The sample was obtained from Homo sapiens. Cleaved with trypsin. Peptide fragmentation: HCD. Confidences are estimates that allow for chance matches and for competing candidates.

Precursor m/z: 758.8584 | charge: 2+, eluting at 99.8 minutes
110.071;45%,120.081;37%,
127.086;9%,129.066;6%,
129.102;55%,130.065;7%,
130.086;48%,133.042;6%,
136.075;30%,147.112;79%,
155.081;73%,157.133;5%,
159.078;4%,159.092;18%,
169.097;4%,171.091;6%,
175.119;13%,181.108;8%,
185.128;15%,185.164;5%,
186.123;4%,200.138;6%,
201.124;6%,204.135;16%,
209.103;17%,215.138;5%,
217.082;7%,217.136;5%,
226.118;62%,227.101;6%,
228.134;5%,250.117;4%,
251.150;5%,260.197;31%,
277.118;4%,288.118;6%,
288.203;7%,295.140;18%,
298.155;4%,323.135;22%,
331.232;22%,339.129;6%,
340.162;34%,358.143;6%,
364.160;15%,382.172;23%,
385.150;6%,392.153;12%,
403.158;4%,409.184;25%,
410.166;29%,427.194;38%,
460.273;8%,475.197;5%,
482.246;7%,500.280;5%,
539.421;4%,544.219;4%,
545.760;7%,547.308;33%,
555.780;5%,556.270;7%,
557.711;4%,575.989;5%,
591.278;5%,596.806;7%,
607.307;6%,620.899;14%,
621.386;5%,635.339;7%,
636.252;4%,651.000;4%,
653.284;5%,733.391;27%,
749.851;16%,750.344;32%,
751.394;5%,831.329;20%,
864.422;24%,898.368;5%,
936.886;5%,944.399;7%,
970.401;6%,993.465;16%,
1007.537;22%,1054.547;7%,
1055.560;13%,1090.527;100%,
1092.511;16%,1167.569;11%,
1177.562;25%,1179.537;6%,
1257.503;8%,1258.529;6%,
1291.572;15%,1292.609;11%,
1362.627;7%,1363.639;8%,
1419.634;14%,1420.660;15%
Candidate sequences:
1) PGANSPEMWSEAIK - secure, 99%
Modified residues: none | Mass error: -0.4 ppm | Species: Homo sapiens
Fragment matches: [(127.086, "a2"), (129.066, "int GA"), (129.102, "y1-H2O"), (130.086, "y1-NH3"), (147.112, "y1"), (155.081, "b2"), (157.133, "int AI-CO"), (159.092, "immonium W"), (185.128, "int AI"), (217.082, "int SE"), (226.118, "b3"), (227.101, "int PE"), (260.197, "y2"), (288.118, "int SEA"), (323.135, "b4-NH3"), (331.232, "y3"), (340.162, "b4"), (358.143, "int PEM"), (385.150, "int WSE-H2O"), (403.158, "int WSE"), (409.184, "b5-H2O"), (410.166, "b5-NH3"), (427.194, "b5"), (460.273, "y4"), (544.219, "int PEMW"), (545.760, "y9 2+"), (547.308, "y5"), (636.252, "b7-NH3"), (653.284, "b7"), (733.391, "y6"), (749.851, "precursor-H2O 2+"), (750.344, "precursor-NH3 2+"), (864.422, "y7"), (970.401, "b9"), (993.465, "y8"), (1090.527, "y9"), (1177.562, "y10"), (1257.503, "b12"), (1362.627, "y12"), (1363.639, "y12 isotope"), (1419.634, "y13")]